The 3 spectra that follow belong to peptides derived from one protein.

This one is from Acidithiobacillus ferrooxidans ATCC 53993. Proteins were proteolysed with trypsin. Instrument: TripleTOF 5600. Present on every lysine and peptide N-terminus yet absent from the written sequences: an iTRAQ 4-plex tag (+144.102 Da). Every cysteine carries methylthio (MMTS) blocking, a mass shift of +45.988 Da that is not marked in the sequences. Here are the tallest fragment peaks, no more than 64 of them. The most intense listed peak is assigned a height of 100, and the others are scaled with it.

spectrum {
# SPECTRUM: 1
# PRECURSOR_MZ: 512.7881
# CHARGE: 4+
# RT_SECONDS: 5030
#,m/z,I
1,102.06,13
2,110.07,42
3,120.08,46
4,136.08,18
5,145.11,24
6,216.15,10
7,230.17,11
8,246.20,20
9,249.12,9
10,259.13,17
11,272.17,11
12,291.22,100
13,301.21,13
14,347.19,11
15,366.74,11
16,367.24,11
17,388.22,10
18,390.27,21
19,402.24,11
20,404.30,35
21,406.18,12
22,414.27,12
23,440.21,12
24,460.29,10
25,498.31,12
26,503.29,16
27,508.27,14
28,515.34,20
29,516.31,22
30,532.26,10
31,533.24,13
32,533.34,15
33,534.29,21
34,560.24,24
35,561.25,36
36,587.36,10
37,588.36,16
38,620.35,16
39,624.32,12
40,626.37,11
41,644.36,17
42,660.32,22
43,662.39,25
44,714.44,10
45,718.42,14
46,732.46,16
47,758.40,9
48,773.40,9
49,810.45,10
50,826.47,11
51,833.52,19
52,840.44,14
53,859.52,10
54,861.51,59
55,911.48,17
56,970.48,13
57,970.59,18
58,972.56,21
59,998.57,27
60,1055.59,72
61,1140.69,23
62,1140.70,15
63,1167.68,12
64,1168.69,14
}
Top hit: AMLKEHGIAFEEIK
Estimated confidence: very strong
Assignments: 291.22 y1 | 1055.59 b7 | 861.51 b5 | 120.08 immonium F | 110.07 immonium H | 404.30 y2 | 998.57 b6 | 662.39 y4 | 1140.69 a8 | 516.31 y3-NH3 | 515.34 y3-H2O | 833.52 a5 | 644.36 y4-H2O | 732.46 b4 | 620.35 b9++ | 533.34 y3 | 1168.69 b8 | 347.19 b2 | 366.74 b4++

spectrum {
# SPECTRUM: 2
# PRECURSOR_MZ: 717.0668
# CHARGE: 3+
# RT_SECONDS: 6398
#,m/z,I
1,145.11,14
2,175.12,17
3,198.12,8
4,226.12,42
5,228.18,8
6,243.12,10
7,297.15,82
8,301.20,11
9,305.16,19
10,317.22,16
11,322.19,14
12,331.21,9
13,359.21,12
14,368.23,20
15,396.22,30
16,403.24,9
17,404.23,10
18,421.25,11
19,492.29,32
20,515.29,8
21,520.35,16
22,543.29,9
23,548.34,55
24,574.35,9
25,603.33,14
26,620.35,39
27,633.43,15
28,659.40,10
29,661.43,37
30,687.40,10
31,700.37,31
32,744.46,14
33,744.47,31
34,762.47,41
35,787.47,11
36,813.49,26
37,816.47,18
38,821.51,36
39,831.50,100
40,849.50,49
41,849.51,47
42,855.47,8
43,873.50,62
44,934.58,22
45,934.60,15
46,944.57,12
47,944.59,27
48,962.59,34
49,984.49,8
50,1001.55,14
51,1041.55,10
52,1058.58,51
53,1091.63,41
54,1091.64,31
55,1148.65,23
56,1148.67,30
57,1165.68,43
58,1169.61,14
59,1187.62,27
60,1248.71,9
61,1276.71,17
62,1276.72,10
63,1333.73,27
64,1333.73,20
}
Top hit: MKLTSIEGQGVPQAVFR
Estimated confidence: very strong
Assignments: 831.50 b5-H2O | 297.15 int. PQA | 873.50 y8 | 548.34 b2 | 1058.58 y10 | 849.51 b5 | 226.12 int. PQ | 1091.63 b7 | 762.47 b4 | 620.35 y5 | 661.43 b3 | 821.51 a5 | 962.59 b6 | 492.29 y4 | 744.47 b4-H2O | 700.37 y6-NH3 | 396.22 int. VPQA | 944.59 b6-H2O | 1187.62 y11 | 1148.65 b8 | 1333.73 b10 | 305.16 y2-NH3 | 816.47 y7 | 175.12 y1 | 520.35 a2 | 633.43 a3 | 934.60 a6 | 1001.55 y9 | 322.19 y2 | 1169.61 y11-H2O | 145.11 whole tag | 603.33 y5-NH3 | 359.21 y6++ | 421.25 y3 | 1041.55 y10-NH3 | 1276.72 b9 | 404.23 y3-NH3 | 1248.71 a9 | 403.24 y3-H2O | 331.21 b3++

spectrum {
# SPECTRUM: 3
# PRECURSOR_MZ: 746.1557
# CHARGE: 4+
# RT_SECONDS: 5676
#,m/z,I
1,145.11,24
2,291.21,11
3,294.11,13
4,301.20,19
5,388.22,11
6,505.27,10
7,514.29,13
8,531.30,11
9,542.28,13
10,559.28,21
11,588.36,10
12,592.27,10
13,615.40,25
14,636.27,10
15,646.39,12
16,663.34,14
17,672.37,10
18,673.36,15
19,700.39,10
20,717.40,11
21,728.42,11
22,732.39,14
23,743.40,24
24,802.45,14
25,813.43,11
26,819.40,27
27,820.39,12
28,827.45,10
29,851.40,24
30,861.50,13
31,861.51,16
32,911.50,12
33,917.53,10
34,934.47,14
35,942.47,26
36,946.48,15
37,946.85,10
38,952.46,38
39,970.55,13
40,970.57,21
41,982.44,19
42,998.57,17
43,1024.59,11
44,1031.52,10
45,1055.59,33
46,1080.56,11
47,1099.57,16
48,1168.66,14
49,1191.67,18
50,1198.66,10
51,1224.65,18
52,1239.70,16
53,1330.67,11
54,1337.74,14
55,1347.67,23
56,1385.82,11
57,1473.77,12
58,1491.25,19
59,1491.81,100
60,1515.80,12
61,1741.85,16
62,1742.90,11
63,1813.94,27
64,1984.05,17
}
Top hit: AMLKEHGIAFEEIKTGMGTGVSSR
Estimated confidence: very strong
Assignments: 952.46 y10 | 1055.59 b7 | 1813.94 y16 | 851.40 y9 | 145.11 whole tag | 1224.65 y11 | 1984.05 y18 | 998.57 b6 | 861.51 b5 | 1239.70 b9 | 1337.74 y12 | 663.34 y7 | 1168.66 b8 | 1515.80 b11 | 1742.90 y15 | 505.27 y5

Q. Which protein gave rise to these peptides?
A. Glutathione peroxidase (DN052_06380, A0A2W1KJH8).

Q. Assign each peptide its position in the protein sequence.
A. MKLTSIEGQGVPQAVFR (1-17), AMLKEHGIAFEEIK (190-203), AMLKEHGIAFEEIKTGMGTGVSSR (190-213).

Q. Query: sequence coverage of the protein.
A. Coverage: 41 of 247 residues, 17%.